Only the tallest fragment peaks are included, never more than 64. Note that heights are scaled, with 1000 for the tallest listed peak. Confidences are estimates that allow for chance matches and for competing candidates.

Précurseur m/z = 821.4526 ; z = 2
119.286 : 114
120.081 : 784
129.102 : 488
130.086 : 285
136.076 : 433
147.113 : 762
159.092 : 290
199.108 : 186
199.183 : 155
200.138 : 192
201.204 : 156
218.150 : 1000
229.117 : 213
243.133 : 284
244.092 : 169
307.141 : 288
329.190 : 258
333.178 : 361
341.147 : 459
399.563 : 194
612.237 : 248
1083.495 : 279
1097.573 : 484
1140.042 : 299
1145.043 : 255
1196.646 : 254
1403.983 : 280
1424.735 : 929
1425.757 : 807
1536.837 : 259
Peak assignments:
129.102,y1-18
130.086,y1-17
147.113,y1
159.092,W immonium
200.138,y2-18
218.150,y2
333.178,y3
1097.573,b9
1196.646,b10
Proposed sequence: VNDIVRDWVVLDAK [0.90]
Formula: C74H120N20O22 | Calculated monoisotopic mass: 1640.8886 Da | Precursor error: +1.2 ppm | Taxon: Helicobacter pylori | Precursor neutral mass: 1640.891 Da | Residues the ladder does not order: V1-V9

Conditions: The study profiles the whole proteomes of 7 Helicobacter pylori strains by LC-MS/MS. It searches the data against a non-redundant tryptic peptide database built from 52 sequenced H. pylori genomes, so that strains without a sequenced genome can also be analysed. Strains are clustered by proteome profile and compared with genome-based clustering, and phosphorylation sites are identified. Sample details: organism: Helicobacter pylori. The sample was digested using trypsin.